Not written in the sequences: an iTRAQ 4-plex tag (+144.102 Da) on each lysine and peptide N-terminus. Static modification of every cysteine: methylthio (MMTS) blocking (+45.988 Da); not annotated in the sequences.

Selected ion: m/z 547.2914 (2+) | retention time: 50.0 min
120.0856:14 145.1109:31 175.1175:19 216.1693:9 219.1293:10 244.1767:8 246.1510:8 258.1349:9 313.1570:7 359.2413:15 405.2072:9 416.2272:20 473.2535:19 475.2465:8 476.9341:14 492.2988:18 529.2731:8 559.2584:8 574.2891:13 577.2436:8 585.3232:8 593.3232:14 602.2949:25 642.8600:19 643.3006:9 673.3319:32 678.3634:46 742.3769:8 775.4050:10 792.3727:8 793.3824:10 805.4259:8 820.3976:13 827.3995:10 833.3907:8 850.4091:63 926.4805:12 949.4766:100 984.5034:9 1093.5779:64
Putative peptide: VGDGEAFVR
ID confidence: confident, 99%
Modifications: only the fixed ones | Calculated mass: 1092.5686 Da | Precursor error: -0.3 ppm | Share of listed intensity explained: 51% | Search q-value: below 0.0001
Annotated peaks: 145.1109 (cleaved tag) | 175.1175 (y1) | 244.1767 (b1) | 416.2272 (b3) | 473.2535 (b4) | 492.2988 (y4) | 602.2949 (b5) | 673.3319 (b6) | 678.3634 (y6) | 793.3824 (y7) | 820.3976 (b7) | 833.3907 (y8-NH3) | 850.4091 (y8) | 1093.5779 (p)

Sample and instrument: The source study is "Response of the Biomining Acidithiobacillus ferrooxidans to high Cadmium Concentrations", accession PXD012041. Organism of origin: Acidithiobacillus ferrooxidans ATCC 53993. Sample details: strain: ATCC 53993; material: cells; itraq mix: control (114), adapted to 100 mM CdSO4 (115), 60 min shock in 75 mM CdSO4 (116). The digesting enzyme was trypsin. Note that the instrument was TripleTOF 5600.